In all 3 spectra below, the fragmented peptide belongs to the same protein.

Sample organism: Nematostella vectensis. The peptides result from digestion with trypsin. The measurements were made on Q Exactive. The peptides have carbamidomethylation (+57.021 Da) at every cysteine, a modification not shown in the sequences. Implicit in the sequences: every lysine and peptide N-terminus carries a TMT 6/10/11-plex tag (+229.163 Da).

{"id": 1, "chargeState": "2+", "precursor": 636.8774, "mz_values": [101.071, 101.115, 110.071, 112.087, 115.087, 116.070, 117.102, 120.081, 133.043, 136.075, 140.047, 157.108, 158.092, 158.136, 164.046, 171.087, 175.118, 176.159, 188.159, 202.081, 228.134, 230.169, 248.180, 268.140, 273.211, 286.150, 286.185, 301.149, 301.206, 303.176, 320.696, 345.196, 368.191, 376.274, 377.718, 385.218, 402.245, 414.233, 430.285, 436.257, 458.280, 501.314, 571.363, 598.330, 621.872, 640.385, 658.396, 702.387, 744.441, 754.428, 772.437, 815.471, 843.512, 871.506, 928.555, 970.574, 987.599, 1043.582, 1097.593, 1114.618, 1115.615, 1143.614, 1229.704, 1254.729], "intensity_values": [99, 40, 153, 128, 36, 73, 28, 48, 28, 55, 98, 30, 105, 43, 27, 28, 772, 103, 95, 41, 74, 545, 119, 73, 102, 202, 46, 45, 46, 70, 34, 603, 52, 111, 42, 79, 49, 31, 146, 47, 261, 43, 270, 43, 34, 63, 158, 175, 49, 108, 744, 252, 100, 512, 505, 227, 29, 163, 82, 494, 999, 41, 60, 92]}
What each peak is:
| m/z | ion |
|---|---|
| 175.12 | y1 |
| 303.18 | y2 |
| 402.25 | y3 |
| 501.31 | y4 |
| 702.39 | y6 |
| 815.47 | y7 |
| 928.56 | y8 |
| 345.20 | b1 |
| 458.28 | b2 |
| 571.36 | b3 |
| 658.40 | b4 |
| 772.44 | b5 |
| 871.51 | b6 |
| 970.57 | b7 |
| 157.11 | y1-18 |
| 158.09 | y1-17 |
| 286.15 | y2-17 |
| 385.22 | y3-17 |
| 598.33 | y5-17 |
| 640.39 | b4-18 |
| 754.43 | b5-18 |
| 430.29 | a2 |
| 744.44 | a5 |
| 843.51 | a6 |
| 202.08 | int(SN) |
| 228.13 | int(VQ) |
| 301.15 | int(SNV) |
| 414.23 | int(LSNV) |
| 101.07 | immonium Q |
| 112.09 | immonium R-17 |
| 230.17 | cleaved tag |
Ranking: {"DILSNVVQR": 0.99}

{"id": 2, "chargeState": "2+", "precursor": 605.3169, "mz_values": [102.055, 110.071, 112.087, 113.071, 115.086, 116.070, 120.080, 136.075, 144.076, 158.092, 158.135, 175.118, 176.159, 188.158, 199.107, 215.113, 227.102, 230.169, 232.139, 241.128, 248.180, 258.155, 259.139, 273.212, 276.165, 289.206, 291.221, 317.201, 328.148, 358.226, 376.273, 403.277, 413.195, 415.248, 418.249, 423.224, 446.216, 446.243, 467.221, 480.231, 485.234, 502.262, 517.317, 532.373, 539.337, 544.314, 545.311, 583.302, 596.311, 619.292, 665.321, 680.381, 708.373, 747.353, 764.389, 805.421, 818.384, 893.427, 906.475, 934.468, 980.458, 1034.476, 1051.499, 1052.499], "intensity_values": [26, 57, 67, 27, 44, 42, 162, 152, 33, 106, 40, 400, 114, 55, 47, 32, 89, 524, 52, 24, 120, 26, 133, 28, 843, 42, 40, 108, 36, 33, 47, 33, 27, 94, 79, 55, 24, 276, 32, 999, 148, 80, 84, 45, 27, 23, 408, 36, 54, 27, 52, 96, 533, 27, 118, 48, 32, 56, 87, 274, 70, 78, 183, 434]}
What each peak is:
| m/z | ion |
|---|---|
| 175.12 | y1 |
| 276.17 | y2 |
| 502.26 | y4 |
| 665.32 | y5 |
| 764.39 | y6 |
| 893.43 | y7 |
| 317.20 | b1 |
| 446.24 | b2 |
| 545.31 | b3 |
| 708.37 | b4 |
| 805.42 | b5 |
| 934.47 | b6 |
| 158.09 | y1-17 |
| 258.16 | y2-18 |
| 259.14 | y2-17 |
| 485.23 | y4-17 |
| 289.21 | a1 |
| 418.25 | a2 |
| 517.32 | a3 |
| 680.38 | a4 |
| 906.48 | a6 |
| 596.31 | p-18^2+ |
| 199.11 | int(PE-28) |
| 227.10 | int(PE) |
| 328.15 | int(PET) |
| 102.06 | immonium E |
| 112.09 | immonium R-17 |
| 136.08 | immonium Y |
| 230.17 | cleaved tag |
Ranking: {"SEVYPETR": 0.99}

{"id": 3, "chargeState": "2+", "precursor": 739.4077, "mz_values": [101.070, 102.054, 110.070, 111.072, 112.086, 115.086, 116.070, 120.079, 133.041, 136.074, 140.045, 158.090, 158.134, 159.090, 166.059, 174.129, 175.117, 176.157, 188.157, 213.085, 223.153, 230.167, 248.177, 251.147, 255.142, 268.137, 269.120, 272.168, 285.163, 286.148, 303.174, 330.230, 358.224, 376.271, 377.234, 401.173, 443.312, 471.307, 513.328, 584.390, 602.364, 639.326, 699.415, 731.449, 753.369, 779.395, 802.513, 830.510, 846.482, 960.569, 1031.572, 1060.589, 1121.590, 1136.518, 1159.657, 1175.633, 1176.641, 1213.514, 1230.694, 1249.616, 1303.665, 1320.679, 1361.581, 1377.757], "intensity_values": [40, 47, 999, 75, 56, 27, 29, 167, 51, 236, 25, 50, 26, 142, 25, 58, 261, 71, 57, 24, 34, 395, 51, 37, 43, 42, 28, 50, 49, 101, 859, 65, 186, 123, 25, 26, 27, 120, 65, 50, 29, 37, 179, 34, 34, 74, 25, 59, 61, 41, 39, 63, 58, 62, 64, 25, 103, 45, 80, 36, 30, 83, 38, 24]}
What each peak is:
| m/z | ion |
|---|---|
| 175.12 | y1 |
| 303.17 | y2 |
| 779.40 | y6 |
| 358.22 | b1 |
| 471.31 | b2 |
| 584.39 | b3 |
| 699.42 | b4 |
| 846.48 | b5 |
| 1175.63 | b8 |
| 158.09 | y1-17 |
| 285.16 | y2-18 |
| 286.15 | y2-17 |
| 401.17 | y3-17 |
| 330.23 | a1 |
| 443.31 | a2 |
| 101.07 | immonium Q |
| 112.09 | immonium R-17 |
| 120.08 | immonium F |
| 230.17 | cleaved tag |
Ranking: {"QLIDFITDQR": 0.99}

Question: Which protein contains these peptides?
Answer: Nuclear pore complex protein Nup205 (NEMVEDRAFT_v1g137206, A7SXW2).